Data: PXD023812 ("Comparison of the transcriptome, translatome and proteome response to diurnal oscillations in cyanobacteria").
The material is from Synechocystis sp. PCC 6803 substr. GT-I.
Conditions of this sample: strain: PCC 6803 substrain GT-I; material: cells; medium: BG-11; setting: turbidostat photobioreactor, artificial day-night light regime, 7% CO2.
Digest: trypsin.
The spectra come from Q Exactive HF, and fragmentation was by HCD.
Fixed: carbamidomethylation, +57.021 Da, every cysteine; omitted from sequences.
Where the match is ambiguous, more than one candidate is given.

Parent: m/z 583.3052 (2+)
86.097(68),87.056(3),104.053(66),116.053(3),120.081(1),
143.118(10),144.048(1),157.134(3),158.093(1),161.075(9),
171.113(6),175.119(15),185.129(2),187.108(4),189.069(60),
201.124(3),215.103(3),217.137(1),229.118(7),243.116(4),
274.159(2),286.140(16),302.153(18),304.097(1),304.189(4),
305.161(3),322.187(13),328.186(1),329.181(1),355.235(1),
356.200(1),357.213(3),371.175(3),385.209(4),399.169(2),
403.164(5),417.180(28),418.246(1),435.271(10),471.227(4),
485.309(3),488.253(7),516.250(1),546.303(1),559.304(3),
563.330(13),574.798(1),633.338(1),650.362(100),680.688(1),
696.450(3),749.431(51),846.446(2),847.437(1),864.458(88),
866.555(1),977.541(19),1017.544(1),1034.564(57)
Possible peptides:
1. MGLDVSQLFR, probability 0.99
Modified residues: none | Molecular formula: C51H84N14O15S | Monoisotopic mass: 1164.5961 Da | Protein match: Trigger factor (tig, Q55511) | Position in protein: 340-349 | Species: Synechocystis sp.
Fragment matches:
86.097(68) "imm(L/I)",87.056(3) "?",104.053(66) "imm(M)",116.053(3) "?",120.081(1) "imm(F)",
143.118(10) "int(GL-CO)",144.048(1) "?",157.134(3) "?",158.093(1) "y1-NH3",161.075(9) "a2",
171.113(6) "int(GL)",175.119(15) "y1",185.129(2) "?",187.108(4) "int(VS)",189.069(60) "b2",
201.124(3) "int(LD-CO)",215.103(3) "int(DV)",217.137(1) "?",229.118(7) "int(LD)",243.116(4) "?",
274.159(2) "a3",286.140(16) "int(GLD)",302.153(18) "b3",304.097(1) "?",304.189(4) "?",
305.161(3) "y2-NH3",322.187(13) "y2",328.186(1) "int(LDV)",329.181(1) "int(SQL)",355.235(1) "?",
356.200(1) "?",357.213(3) "?",371.175(3) "?",385.209(4) "int(GLDV)",399.169(2) "b4-H2O",
403.164(5) "?",417.180(28) "b4",418.246(1) "y3-NH3",435.271(10) "y3",471.227(4) "?",
485.309(3) "?",488.253(7) "a5",516.250(1) "b5",546.303(1) "y4-NH3",559.304(3) "?",
563.330(13) "y4",574.798(1) "?",633.338(1) "y5-NH3",650.362(100) "y5",680.688(1) "?",
696.450(3) "?",749.431(51) "y6",846.446(2) "y7-H2O",847.437(1) "y7-NH3",864.458(88) "y7",
866.555(1) "?",977.541(19) "y8",1017.544(1) "y9-NH3",1034.564(57) "y9"